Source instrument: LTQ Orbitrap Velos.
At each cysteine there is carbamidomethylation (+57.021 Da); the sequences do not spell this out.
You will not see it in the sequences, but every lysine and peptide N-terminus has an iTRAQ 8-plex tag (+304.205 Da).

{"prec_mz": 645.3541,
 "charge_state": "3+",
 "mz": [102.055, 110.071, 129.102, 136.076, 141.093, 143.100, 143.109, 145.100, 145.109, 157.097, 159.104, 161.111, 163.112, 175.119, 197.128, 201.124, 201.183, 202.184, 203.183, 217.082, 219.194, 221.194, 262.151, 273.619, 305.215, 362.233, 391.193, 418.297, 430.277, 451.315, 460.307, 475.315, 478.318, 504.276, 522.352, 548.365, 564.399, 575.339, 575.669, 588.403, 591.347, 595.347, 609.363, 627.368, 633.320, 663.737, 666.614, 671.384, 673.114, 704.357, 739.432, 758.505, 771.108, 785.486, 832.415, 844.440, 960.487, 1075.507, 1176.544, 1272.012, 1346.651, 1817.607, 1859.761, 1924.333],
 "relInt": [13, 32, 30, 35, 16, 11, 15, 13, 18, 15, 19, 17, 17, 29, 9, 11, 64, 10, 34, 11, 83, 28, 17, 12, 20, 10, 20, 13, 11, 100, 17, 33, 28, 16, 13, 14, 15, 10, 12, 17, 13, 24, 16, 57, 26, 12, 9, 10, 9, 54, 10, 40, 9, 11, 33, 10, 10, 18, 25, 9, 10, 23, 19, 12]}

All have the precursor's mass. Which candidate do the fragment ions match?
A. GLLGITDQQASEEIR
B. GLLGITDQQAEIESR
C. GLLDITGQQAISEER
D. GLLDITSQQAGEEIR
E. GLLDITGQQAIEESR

Best fit: B

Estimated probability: 0.99
Fragment ions:
102.055,Imm-E
175.119,y1
262.151,y2
305.215,tag ion
362.233,b1
391.193,y3
475.315,b2
504.276,y4
588.403,b3
633.320,y5
704.357,y6
758.505,b5
832.415,y7
1075.507,y9
1176.544,y10
1346.651,y12